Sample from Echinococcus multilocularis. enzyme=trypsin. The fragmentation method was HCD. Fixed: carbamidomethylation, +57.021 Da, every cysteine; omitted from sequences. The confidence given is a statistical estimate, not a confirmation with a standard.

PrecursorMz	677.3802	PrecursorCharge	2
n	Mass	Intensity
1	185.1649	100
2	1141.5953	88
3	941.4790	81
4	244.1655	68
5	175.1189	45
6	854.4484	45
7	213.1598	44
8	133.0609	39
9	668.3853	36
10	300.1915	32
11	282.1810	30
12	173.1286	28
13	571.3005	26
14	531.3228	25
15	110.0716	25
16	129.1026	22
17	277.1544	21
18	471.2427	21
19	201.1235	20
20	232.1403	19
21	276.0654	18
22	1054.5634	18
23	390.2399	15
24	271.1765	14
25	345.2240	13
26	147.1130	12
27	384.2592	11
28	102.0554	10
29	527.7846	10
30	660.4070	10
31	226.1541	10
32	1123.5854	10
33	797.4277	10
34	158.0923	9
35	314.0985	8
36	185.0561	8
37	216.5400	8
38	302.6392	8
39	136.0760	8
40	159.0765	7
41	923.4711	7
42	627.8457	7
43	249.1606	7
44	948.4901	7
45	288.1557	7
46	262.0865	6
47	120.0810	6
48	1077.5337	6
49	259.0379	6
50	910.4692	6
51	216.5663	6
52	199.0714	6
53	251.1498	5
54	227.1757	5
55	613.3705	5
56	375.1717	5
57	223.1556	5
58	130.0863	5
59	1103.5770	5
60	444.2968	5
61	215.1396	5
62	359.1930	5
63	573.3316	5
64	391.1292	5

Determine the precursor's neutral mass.
1352.746 Da. Working: subtract the proton mass 1.00728 from the m/z, then multiply by 2.

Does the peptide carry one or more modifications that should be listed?
Nope.

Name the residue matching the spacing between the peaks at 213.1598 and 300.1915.
Spacing 87.0317 -> serine (S), residue mass 87.0320.

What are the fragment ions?
mz,ion
175.1189,y1+ +R
232.1403,y2+ +G
345.2240,y3+ +I
444.2968,y4+ +V
531.3228,y5+ +S
668.3853,y6+ +H
797.4277,y7+ +E
854.4484,y8+ +G
941.4790,y9+ +S
471.2427,y9++
1054.5634,y10+ +L
527.7846,y10++
1141.5953,y11+ +S
571.3005,y11++
627.8457,y12++ +I
213.1598,b2+ +VI
300.1915,b3+ +S
910.4692,b9+
158.0923,y1-NH3+
923.4711,y9-H2O+
1123.5854,y11-H2O+
282.1810,b3-H2O+
185.1649,a2+
173.1286,IS-CO internal
201.1235,IS internal
288.1557,SLS internal
102.0554,Imm-E
110.0716,Imm-H

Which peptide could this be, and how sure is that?
VISLSGEHSVIGR (firm)

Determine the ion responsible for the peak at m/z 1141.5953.
At m/z 1141.5953: y11+, corresponding to the last 11 residues (SLSGEHSVIGR), charge 1+.

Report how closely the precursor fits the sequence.
Using the theoretical m/z of 677.3779, one obtains an error of +3.4 ppm.